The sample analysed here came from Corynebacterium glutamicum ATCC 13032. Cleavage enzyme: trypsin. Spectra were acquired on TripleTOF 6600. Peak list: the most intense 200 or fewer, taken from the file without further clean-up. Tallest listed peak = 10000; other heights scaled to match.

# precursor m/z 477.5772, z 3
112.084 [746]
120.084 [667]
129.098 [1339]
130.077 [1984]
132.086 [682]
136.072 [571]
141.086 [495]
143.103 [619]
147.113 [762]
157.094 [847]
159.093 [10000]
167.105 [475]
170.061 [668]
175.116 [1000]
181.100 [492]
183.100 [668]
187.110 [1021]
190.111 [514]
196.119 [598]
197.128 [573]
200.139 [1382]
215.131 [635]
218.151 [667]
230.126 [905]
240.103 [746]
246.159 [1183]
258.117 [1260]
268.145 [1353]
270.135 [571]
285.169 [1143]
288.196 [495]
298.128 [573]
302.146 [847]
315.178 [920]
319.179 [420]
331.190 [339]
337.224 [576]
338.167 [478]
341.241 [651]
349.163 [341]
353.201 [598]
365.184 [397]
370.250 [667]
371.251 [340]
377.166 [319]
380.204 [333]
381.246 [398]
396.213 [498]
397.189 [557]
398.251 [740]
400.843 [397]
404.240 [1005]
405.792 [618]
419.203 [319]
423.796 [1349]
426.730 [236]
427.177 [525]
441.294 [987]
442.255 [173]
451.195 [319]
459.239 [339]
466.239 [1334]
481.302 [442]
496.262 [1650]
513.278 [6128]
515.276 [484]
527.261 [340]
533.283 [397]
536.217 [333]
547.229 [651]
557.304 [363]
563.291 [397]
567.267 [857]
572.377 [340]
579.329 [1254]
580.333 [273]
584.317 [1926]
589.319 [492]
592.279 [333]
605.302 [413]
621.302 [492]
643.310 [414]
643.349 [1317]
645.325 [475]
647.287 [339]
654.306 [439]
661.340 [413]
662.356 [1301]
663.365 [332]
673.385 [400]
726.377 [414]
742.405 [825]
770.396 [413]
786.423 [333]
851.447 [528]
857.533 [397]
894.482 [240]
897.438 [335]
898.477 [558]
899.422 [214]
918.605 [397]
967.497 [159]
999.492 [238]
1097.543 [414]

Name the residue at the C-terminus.
K, that is, lysine.

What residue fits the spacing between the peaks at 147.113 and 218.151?
Peak-to-peak difference 71.038; matches alanine (A), residue mass 71.037.

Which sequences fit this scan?
1) RQLDAWQEWAK (firm, 99%)

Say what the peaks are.
147.113 -> y1, 218.151 -> y2, 661.340 -> y5, 285.169 -> b2, 398.251 -> b3, 513.278 -> b4, 584.317 -> b5, 770.396 -> b6, 200.139 -> y2-H2O, 268.145 -> b2-NH3, 742.405 -> a6, 159.093 -> imm(W)

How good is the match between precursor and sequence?
The deviation from the calculated m/z of 477.5774 is -0.3 ppm.